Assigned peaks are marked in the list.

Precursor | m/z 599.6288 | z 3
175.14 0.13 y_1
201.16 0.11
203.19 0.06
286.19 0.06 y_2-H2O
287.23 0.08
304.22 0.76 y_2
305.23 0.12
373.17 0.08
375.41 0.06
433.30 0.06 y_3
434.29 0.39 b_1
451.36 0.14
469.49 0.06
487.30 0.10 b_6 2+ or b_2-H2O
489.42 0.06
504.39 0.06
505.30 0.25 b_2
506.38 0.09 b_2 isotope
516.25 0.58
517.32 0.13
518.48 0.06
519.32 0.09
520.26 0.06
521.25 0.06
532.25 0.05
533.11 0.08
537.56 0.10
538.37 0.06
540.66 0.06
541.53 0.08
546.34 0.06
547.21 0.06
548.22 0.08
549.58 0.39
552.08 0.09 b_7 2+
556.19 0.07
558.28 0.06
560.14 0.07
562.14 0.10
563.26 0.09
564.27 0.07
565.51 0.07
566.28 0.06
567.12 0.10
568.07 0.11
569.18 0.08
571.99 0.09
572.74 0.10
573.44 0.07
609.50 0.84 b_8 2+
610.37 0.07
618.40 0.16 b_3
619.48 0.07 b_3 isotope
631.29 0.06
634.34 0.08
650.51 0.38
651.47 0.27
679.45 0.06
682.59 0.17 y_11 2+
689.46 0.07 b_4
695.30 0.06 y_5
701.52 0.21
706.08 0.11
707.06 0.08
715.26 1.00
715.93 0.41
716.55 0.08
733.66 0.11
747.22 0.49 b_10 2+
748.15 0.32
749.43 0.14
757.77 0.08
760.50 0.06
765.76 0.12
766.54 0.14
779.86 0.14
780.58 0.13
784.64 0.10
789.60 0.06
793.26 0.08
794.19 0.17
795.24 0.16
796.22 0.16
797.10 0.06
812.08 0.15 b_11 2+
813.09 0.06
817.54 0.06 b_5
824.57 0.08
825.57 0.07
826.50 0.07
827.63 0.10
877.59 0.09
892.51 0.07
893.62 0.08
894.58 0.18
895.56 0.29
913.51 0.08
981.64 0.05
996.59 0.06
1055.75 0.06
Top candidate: [iTRAQ8plex]-EALAQREDM[Oxidation]EER, probability 0.99
Molecular formula: C65[13C]7H121N22[15N]O28S; Calculated mass: 1795.8677 Da; Explained intensity: 28%; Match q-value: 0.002; Neutral mass: 1795.865 Da; Order taken from the database: R6-E7

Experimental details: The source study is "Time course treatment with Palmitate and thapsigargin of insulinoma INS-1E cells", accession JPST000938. Taxonomy: Rattus rattus. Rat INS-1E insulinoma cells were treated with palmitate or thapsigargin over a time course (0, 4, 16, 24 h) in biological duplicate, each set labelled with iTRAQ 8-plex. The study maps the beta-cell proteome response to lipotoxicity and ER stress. The sample: material: INS-1E insulinoma cells; strain: INS-1E. Cleavage enzyme: trypsin. The measurements used LTQ Orbitrap Velos as the mass spectrometer and CID for fragmentation. Fragments were measured at unit resolution, so match them within 0.5 m/z.